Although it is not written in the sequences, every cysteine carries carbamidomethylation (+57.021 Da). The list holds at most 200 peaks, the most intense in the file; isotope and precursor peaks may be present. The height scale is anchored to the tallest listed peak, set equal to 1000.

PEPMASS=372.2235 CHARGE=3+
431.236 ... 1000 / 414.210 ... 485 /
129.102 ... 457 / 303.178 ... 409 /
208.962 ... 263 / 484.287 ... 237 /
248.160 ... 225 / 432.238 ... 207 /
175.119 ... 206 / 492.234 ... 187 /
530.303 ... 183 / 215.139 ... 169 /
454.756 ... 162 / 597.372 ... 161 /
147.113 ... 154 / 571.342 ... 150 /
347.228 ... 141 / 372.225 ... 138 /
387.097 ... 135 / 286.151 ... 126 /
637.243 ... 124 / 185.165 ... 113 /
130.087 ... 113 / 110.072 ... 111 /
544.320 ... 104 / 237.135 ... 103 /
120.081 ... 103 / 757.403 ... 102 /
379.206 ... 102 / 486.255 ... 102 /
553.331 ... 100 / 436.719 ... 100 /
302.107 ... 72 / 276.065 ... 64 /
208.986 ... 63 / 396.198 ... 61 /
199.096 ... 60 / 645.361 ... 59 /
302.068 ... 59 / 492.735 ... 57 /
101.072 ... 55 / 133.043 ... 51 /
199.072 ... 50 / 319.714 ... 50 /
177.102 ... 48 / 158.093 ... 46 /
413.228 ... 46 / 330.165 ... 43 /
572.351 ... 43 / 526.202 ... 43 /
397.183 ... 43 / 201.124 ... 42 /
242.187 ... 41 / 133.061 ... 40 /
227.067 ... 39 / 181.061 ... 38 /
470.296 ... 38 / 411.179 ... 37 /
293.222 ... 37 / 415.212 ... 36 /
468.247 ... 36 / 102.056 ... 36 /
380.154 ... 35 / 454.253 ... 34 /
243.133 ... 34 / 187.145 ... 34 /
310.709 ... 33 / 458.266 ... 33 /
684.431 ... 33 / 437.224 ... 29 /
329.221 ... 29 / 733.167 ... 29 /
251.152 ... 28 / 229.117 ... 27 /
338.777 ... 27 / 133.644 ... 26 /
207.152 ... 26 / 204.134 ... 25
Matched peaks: y(1) +R (175.119); y(2) +Q (303.178); y(3) +Q (431.236); y(4) +L (544.320); y(5) +T (645.361); b(2) +LK (242.187); b(4) +VE (470.296); b(5) +T (571.342); b(6) +L (684.431); y(1)-NH3 (158.093); y(2)-NH3 (286.151); y(3)-H2O (413.228); y(3)-NH3 (414.210); b(5)-H2O (553.331); p+++ (372.225); int VET (330.165); imm(Q) (101.072); imm(E) (102.056); y(3)-NH3 iso1 (415.212); y(3) iso1 (432.238)
Shortlist:
1) LKVETLQQR (secure)
Theoretical neutral mass: 1113.6506 Da; Precursor error: -1.7 ppm; Bond coverage: 6 of 8; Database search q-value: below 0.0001; From protein: ATP-dependent DNA helicase (BSQ49_01095, A0A3S6QM28); Residues: 301-309; Species: Liquorilactobacillus hordei; Order not shown by the fragments: L1-K2, V3-E4
Probable second peptide in the scan: IEDCIHVTK, 3+, precursor 372.19. Ions: y(1) (147.113); b(2) (243.133); y(2) (248.160); y(3) (347.228); y(4) (484.287); y(5) (597.372); y(6) (757.403)

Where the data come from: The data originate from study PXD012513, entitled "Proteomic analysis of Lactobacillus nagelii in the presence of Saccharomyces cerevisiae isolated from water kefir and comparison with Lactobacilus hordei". Cultures TCA-precipitated, acetone washed, urea lysis with glass-bead disruption, DTT reduction, chloroacetamide alkylation, trypsin digestion, C18 desalting; nanoLC C18 120 min gradient on Q Exactive HF, data-dependent HCD, label-free. Recorded for this sample: organism: Liquorilactobacillus hordei; strain: TMW 1.1822; material: whole culture cells; treatment: none (single culture); time: 10 hour; medium: water kefir medium. Enzyme used for proteolysis: trypsin. Spectra were recorded on Q Exactive HF using HCD fragmentation.